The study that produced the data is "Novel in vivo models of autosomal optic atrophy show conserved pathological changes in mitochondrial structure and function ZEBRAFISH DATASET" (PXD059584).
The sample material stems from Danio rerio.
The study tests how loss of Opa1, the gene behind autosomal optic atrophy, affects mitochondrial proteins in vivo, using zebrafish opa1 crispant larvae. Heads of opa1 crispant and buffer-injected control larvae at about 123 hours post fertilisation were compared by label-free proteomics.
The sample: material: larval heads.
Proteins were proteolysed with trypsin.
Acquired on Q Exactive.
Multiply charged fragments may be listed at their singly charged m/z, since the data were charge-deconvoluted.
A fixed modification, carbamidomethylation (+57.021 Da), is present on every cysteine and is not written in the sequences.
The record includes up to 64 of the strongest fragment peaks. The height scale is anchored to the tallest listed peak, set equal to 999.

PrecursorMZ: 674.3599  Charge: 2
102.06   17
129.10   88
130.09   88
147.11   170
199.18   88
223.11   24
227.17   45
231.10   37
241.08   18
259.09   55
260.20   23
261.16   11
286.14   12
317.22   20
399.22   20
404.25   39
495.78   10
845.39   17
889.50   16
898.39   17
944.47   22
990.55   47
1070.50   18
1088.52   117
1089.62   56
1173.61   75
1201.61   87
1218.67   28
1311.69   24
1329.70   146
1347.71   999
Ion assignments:
m/z 147.11: y1+
m/z 260.20: y2+
m/z 317.22: y3+
m/z 404.25: y4+
m/z 889.50: y8+
m/z 990.55: y9+
m/z 495.78: y9++
m/z 1089.62: y10+
m/z 1218.67: y11+
m/z 259.09: b2+
m/z 845.39: b7+
m/z 944.47: b8+
m/z 1088.52: b10+
m/z 1201.61: b11+
m/z 129.10: y1-H2O+
m/z 130.09: y1-NH3+
m/z 241.08: b2-H2O+
m/z 1070.50: b10-H2O+
m/z 102.06: a1+
m/z 231.10: a2+
m/z 1173.61: a11+
m/z 1347.71: precursor+
Assignment: EEVTTREVSGIK, very strong
Formula: C56H98N16O22
Calculated monoisotopic mass: 1346.7042 Da
Bonds covered: 9 of 11
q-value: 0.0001
From protein: Lamin-B2 (lmnb2, B3DFN3)
Taxon: Danio rerio
Precursor neutral mass: 1346.705 Da
Stretches of unproven order: T5-E7